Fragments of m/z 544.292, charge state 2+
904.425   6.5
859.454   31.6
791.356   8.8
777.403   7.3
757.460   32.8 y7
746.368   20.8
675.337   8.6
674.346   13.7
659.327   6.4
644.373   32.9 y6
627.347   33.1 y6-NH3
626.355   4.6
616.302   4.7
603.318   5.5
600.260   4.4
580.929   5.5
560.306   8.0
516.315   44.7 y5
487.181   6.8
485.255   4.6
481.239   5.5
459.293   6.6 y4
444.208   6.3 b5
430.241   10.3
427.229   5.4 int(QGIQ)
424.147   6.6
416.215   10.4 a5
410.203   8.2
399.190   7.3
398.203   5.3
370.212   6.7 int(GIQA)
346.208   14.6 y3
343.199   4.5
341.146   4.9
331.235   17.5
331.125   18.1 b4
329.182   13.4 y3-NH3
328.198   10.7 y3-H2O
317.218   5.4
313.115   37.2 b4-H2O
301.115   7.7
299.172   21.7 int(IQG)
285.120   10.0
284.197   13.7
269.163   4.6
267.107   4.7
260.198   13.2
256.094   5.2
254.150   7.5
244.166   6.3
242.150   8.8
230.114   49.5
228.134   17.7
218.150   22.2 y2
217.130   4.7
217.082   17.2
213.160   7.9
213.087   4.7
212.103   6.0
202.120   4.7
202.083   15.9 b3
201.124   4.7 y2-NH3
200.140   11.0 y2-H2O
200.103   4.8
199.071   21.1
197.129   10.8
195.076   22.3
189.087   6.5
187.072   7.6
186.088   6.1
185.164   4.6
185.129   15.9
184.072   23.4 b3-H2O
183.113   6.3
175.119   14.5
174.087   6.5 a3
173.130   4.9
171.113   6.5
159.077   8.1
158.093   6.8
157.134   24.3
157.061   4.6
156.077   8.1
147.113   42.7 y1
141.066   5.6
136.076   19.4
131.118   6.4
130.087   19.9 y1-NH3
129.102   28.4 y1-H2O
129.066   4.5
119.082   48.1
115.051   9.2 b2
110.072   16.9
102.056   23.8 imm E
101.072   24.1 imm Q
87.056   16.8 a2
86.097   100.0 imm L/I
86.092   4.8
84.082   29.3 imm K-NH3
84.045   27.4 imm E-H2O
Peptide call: GGSEIQGIQAK - 99%
Theoretical neutral mass: 1086.5669 Da; Bonds covered: 9 of 10; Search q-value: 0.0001; Neutral mass: 1086.569 Da; Residues whose order the peaks leave open: none

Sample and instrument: The runs appear to be proteomic (1 µg total) injections of what may be sand samples, possibly extracted with acetic acid. They fall into two groups (e1 and e2) with three runs each. Digestion of the proteins employed trypsin. Fragmentation method: HCD.